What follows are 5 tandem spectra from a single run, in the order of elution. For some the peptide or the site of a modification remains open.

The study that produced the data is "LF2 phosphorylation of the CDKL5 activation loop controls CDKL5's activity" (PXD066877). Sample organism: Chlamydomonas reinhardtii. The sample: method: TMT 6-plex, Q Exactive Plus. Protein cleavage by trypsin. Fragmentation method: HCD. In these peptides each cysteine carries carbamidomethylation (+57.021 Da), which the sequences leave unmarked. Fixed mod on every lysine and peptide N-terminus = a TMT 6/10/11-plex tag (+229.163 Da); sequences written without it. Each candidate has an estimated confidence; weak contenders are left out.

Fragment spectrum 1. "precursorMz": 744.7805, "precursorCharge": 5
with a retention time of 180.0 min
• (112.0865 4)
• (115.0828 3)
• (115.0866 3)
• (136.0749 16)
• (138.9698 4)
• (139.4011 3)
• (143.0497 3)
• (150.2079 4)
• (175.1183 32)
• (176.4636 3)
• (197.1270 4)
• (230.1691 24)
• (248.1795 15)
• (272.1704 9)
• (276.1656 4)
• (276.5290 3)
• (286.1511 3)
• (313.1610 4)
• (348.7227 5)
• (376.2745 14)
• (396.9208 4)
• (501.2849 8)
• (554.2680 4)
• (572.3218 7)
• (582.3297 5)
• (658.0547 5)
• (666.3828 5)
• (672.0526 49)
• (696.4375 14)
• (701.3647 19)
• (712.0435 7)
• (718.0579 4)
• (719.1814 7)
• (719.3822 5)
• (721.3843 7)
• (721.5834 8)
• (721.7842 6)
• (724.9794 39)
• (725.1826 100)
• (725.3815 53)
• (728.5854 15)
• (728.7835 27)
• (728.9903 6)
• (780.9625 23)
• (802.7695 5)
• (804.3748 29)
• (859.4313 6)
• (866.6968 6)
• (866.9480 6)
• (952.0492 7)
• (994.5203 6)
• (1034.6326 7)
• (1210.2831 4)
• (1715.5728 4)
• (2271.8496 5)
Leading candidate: EAAAEASSYADRSS(+79.97)PAERPSVSRPGALPPILTR selected as M+1 [0.50]; EAAAEASS(+79.97)YADRSSPAERPSVSRPGALPPILTR selected as M+1 [0.20]; EAAAEASSYADRS(+79.97)SPAERPSVSRPGALPPILTR selected as M+1 [0.10]; EAAAEASSY(+79.97)ADRSSPAERPSVSRPGALPPILTR selected as M+1 [0.05]
Species: Chlamydomonas reinhardtii
Peak annotations (top candidate): 112.0865: imm. R-NH3, 136.0749: imm. Y, 175.1183: y1, 230.1691: whole tag, 276.1656: y2, 348.7227: y6^2, 501.2849: b3, 572.3218: b4, 672.0526: y19^3, 696.4375: y6, 701.3647: b5, 724.9794: precursor-H3PO4^5, 725.1826: precursor-H3PO4^5 M+1, 725.3815: precursor-H3PO4^5 M+2, 780.9625: y15^2, 804.3748: b14-H3PO4^2, 859.4313: b7, 1034.6326: y10

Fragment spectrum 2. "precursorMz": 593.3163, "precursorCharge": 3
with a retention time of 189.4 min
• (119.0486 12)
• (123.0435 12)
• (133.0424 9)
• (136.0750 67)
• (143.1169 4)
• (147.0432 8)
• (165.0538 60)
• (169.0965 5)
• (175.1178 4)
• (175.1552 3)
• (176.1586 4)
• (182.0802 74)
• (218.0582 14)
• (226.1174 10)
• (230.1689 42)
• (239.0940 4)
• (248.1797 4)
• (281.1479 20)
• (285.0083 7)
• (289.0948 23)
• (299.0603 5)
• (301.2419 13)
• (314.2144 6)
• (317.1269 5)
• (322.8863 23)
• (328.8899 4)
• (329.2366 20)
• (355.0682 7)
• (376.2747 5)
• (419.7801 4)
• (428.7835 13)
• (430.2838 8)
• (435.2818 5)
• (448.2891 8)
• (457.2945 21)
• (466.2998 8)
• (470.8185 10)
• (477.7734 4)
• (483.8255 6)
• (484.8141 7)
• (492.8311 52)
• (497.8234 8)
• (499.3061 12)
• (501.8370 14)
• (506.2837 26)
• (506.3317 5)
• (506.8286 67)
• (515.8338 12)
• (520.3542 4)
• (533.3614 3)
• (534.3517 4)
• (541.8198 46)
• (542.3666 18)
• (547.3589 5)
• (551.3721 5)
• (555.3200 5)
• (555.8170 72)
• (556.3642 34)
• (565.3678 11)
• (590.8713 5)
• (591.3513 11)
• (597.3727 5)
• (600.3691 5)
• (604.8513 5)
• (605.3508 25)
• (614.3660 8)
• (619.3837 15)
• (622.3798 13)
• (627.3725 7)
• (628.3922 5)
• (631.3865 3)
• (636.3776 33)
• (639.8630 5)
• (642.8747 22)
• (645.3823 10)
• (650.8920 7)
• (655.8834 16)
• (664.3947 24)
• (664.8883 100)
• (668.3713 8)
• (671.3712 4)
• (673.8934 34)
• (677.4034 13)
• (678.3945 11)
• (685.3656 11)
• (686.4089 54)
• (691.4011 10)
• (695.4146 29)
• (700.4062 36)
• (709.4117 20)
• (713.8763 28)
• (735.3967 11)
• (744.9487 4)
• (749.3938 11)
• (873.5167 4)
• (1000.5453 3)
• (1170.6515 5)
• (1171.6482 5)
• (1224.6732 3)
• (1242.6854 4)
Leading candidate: VTS(+79.97)KGVVCGAVY [0.95]
Error: +1.1 ppm; Share of listed intensity explained: 49%; Species: Chlamydomonas reinhardtii
Peak annotations: 133.0424: imm. C(cam), 136.0750: imm. Y, 182.0802: y1, 218.0582: CG internal, 230.1689: whole tag, 281.1479: y2, 289.0948: CGA internal, 301.2419: a1, 317.1269: VCG internal, 329.2366: b1, 428.7835: b4-H3PO4^2, 430.2838: b2, 457.2945: b5-H3PO4^2, 477.7734: b4^2, 499.3061: b3-H3PO4, 506.2837: b5^2, 506.8286: b6-H3PO4^2, 555.8170: b6^2, 556.3642: b7-H3PO4^2, 605.3508: b7^2, 636.3776: b8-H3PO4^2, 664.8883: b9-H3PO4^2, 685.3656: b8^2, 700.4062: b10-H3PO4^2, 713.8763: b9^2, 749.3938: b10^2

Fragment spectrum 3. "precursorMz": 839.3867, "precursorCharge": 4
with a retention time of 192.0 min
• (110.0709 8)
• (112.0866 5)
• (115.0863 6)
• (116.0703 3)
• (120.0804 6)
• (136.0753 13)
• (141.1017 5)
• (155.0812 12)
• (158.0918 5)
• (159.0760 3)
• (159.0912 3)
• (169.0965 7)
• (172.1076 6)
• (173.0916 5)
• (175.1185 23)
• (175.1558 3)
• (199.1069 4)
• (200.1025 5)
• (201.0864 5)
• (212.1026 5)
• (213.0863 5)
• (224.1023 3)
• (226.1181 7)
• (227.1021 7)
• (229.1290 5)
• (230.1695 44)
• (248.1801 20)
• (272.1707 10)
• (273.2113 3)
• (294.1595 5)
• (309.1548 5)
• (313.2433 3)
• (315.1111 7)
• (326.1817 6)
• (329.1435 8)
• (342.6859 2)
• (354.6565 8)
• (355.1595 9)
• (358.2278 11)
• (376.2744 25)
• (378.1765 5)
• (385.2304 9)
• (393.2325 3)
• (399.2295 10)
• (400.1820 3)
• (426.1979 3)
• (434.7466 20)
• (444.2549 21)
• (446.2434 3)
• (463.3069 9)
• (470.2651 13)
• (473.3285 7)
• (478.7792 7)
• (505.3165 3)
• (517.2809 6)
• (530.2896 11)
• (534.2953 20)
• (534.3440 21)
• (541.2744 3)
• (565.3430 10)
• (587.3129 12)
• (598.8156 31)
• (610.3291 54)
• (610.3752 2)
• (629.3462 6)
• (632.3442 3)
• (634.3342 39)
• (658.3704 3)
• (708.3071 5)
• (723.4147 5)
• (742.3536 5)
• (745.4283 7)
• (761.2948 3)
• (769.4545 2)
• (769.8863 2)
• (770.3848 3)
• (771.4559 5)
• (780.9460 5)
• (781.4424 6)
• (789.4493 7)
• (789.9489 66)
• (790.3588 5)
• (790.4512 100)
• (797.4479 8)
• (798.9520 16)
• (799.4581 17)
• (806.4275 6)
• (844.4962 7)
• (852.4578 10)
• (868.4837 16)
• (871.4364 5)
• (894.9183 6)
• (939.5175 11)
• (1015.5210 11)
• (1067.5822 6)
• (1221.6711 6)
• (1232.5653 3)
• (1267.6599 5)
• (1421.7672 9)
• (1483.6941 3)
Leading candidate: YHGPLAAQEAMGTESPGPGCYELPS(+79.97)PTAR selected as M+1 [0.99]
Share of listed intensity explained: 47%; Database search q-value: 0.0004; Species: Chlamydomonas reinhardtii
Peak annotations: 110.0709: imm. H, 112.0866: imm. R-NH3, 136.0753: imm. Y, 158.0918: y1-NH3, 175.1185: y1, 212.1026: GPG internal, 229.1290: y2-NH3, 230.1695: whole tag, 294.1595: b3^2, 309.1548: PGPG internal, 315.1111: PGC internal, 329.1435: AQE internal, 342.6859: b4^2, 354.6565: y6^2, 355.1595: y6^2 M+1, 393.2325: b1, 399.2295: b5^2, 400.1820: AAQE internal, 434.7466: b6^2, 444.2549: y4, 470.2651: b7^2, 530.2896: b2, 534.2953: b8^2, 587.3129: b3, 598.8156: b9^2, 610.3291: y6-H3PO4, 634.3342: b10^2, 708.3071: y6, 723.4147: y7-H3PO4, 742.3536: y14-H3PO4^2, 769.4545: a5, 769.8863: b13-H2O^2, 770.3848: b13-H2O^2 M+1, 797.4479: b5, 852.4578: y8-H3PO4, 868.4837: b6, 939.5175: b7, 1015.5210: y9-H3PO4, 1067.5822: b8, 1232.5653: y11-H3PO4, 1267.6599: b10, 1483.6941: y14-H3PO4

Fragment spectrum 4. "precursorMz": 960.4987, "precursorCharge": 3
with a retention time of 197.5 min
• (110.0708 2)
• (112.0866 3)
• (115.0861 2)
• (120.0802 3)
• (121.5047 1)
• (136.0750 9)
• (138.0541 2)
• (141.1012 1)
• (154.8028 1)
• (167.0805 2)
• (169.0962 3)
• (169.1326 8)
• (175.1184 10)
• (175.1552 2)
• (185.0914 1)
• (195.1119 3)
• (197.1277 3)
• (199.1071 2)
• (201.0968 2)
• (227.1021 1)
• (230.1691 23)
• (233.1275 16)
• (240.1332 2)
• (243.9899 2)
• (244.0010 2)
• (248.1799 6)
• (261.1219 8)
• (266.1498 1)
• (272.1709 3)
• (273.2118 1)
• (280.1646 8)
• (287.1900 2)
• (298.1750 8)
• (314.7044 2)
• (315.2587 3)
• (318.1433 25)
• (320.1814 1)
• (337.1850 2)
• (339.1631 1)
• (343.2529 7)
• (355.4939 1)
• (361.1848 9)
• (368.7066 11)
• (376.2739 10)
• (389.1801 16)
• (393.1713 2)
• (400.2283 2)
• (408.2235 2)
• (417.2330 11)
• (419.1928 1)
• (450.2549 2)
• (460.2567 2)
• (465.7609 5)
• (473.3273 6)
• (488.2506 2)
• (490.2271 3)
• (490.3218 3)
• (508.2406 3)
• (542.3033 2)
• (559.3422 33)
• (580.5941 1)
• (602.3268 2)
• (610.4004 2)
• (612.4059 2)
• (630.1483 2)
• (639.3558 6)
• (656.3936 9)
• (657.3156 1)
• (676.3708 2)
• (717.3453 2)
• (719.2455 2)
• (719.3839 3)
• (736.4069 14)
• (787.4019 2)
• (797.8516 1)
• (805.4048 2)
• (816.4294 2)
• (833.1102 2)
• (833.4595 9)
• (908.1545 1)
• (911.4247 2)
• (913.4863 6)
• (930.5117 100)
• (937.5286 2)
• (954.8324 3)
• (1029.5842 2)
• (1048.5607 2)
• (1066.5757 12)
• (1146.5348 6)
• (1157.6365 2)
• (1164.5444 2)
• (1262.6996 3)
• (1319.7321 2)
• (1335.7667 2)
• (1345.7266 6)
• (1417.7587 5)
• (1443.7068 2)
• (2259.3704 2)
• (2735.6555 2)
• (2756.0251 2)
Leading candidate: IFS(+79.97)PPPSEPVTPYGAVPPPPAAAGPR selected as M+1 [0.99]
Share of listed intensity explained: 80%; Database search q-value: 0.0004; Species: Chlamydomonas reinhardtii
Peak annotations: 112.0866: imm. R-NH3, 120.0802: imm. F, 136.0750: imm. Y, 141.1012: PA-CO internal, 167.0805: PS-H2O internal, 169.0962: PA internal, 169.1326: PV-CO internal, 175.1184: y1, 185.0914: PS internal, 195.1119: PP internal, 197.1277: PV internal, 199.1071: TP internal, 227.1021: EP internal, 230.1691: whole tag, 233.1275: PY-CO internal, 240.1332: PAA internal, 261.1219: PY internal, 266.1498: PPA internal, 272.1709: y2, 280.1646: PVT-H2O internal, 298.1750: PVT internal, 315.2587: a1, 318.1433: PYG internal, 320.1814: y7^2, 337.1850: PPAA internal, 343.2529: b1, 368.7066: y8^2, 389.1801: PYGA internal, 400.2283: y4, 408.2235: PPAAA internal, 417.2330: y9^2, 419.1928: TPYG internal, 460.2567: PPPPA internal, 465.7609: y10^2, 488.2506: PYGAV internal, 490.3218: b2, 508.2406: PPPSE internal, 542.3033: y6, 559.3422: b3-H3PO4, 639.3558: y7, 656.3936: b4-H3PO4, 657.3156: b3, 719.3839: y8-NH3, 736.4069: y8, 816.4294: y9-NH3, 833.4595: y9, 913.4863: y10-NH3, 930.5117: y10, 937.5286: b7-H3PO4, 1029.5842: y11, 1066.5757: b8-H3PO4, 1146.5348: b8-H2O, 1157.6365: y13, 1164.5444: b8, 1262.6996: b10-H3PO4, 1417.7587: y15, 1443.7068: b11-H2O

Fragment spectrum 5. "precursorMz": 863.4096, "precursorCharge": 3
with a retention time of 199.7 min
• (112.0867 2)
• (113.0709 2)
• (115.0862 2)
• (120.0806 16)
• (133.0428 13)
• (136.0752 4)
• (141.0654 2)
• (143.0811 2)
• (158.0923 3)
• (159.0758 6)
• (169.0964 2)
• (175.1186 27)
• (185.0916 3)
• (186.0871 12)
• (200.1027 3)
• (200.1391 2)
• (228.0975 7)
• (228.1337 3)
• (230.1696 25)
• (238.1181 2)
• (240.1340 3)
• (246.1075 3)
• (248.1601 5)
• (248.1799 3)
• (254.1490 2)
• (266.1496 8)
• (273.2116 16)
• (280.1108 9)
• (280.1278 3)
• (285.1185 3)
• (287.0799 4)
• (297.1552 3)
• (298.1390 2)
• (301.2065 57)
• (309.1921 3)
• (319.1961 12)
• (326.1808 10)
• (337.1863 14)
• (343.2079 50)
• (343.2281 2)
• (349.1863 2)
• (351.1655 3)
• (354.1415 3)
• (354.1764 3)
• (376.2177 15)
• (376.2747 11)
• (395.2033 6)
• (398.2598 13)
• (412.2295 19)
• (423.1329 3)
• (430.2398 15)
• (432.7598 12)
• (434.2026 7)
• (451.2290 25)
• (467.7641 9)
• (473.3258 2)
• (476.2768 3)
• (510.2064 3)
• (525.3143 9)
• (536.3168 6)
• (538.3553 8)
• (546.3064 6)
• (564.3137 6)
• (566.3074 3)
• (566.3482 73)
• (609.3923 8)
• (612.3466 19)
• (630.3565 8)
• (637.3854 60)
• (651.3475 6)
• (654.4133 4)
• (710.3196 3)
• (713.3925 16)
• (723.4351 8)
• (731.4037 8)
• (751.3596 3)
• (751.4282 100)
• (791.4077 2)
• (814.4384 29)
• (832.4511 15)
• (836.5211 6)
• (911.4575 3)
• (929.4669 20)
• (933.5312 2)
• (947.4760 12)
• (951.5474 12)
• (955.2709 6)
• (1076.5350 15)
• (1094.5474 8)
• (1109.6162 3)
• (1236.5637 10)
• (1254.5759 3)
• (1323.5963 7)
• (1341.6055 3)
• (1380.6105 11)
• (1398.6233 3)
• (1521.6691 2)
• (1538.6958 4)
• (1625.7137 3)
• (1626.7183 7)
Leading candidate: APPAANLSGTGSCFDTTSLS(+79.97)PAR selected as M+1 [0.35]; APPAANLSGT(+79.97)GSCFDTTSLSPAR selected as M+1 [0.30]; APPAANLSGTGS(+79.97)CFDTTSLSPAR selected as M+1 [0.30]
Species: Chlamydomonas reinhardtii
Peak annotations (top candidate): 112.0867: imm. R-NH3, 115.0862: AA-CO internal, 120.0806: imm. F, 133.0428: imm. C(cam), 141.0654: GT-H2O internal, 143.0811: AA internal, 158.0923: y1-NH3, 159.0758: GT internal, 169.0964: PA internal, 175.1186: y1, 186.0871: AN internal, 200.1391: NL-CO internal, 228.0975: SGT-H2O internal, 228.1337: NL internal, 230.1696: whole tag, 240.1340: PAA internal, 246.1075: SGT internal, 266.1496: PPA internal, 273.2116: a1, 301.2065: b1, 326.1808: y3-NH3, 337.1863: PPAA internal, 343.2079: y3, 354.1764: PAAN internal, 398.2598: b2, 412.2295: y4-H3PO4, 423.1329: CFD internal, 451.2290: PPAAN internal, 510.2064: y4, 525.3143: y5-H3PO4, 538.3553: a4, 564.3137: PPAANL internal, 566.3482: b4, 609.3923: a5, 612.3466: y6-H3PO4, 637.3854: b5, 710.3196: y6, 713.3925: y7-H3PO4, 723.4351: a6, 751.4282: b6, 814.4384: y8-H3PO4, 929.4669: y9-H3PO4, 933.5312: b8-H2O, 951.5474: b8, 1076.5350: y10-H3PO4, 1109.6162: b10, 1236.5637: y11-H3PO4, 1323.5963: y12-H3PO4, 1380.6105: y13-H3PO4, 1538.6958: y15-H3PO4, 1625.7137: y16-H3PO4, 1626.7183: y16-H3PO4 M+1